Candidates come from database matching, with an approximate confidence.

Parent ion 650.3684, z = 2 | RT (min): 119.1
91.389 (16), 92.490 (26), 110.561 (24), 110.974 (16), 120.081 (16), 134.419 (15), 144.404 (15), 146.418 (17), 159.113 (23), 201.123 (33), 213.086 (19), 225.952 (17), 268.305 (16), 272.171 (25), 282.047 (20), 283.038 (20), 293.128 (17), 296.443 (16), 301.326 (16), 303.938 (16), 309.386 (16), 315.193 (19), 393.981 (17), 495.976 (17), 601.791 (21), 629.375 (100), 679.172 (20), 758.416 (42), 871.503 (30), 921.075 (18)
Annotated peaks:
629.375: y5
758.416: y6
201.123: b2
871.503: y7
272.171: y2
315.193: y5 2+
120.081: immonium F
Sequence: LSVEIEPLFPR, confident
Error: -0.9 ppm; Bonds covered: 5 of 10; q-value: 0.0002; Neutral mass: 1298.722 Da

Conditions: The sample originates from Sparus aurata. The protein sample was treated with trypsin for digestion. Run on Q Exactive.